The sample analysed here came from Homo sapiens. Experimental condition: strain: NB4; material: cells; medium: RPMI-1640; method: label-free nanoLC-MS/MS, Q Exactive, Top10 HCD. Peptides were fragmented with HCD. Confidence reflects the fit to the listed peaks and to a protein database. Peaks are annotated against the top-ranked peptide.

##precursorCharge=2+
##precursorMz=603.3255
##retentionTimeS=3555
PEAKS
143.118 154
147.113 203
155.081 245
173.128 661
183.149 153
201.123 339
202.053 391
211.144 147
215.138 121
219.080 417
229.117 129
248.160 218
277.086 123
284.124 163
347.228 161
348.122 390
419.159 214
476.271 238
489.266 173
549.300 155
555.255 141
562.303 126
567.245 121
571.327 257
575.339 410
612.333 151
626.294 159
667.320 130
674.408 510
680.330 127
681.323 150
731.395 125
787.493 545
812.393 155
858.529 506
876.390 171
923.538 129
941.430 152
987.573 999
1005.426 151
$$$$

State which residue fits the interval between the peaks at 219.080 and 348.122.
Gap: 129.042 | Match: glutamate (E) | Residue mass: 129.043

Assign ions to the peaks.
147.11 y1 +K; 248.16 y2 +T; 347.23 y3 +V; 476.27 y4 +E; 575.34 y5 +V; 674.41 y6 +V; 787.49 y7 +L; 858.53 y8 +A; 987.57 y9 +E; 219.08 b2 +AM[+15.9949]; 348.12 b3 +E; 419.16 b4 +A; 155.08 b2-CH4SO; 284.12 b3-CH4SO; 571.33 parent-CH4SO²⁺; 173.13 internal VT-CO; 201.12 internal VT; 229.12 internal VE; 277.09 internal M[+15.9949]E

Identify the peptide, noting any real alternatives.
AM[+15.9949]EALVVEVTK
Reliability: 0.99

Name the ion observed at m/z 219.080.
m/z 219.080 represents b2, namely the first 2 residues (AM), charge 1+.

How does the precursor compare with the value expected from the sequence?
The error is -0.7 ppm relative to the theoretical m/z of 603.3259.

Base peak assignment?
The peak at m/z 987.573 is y9: the last 9 residues (EALVVEVTK), charge 1+.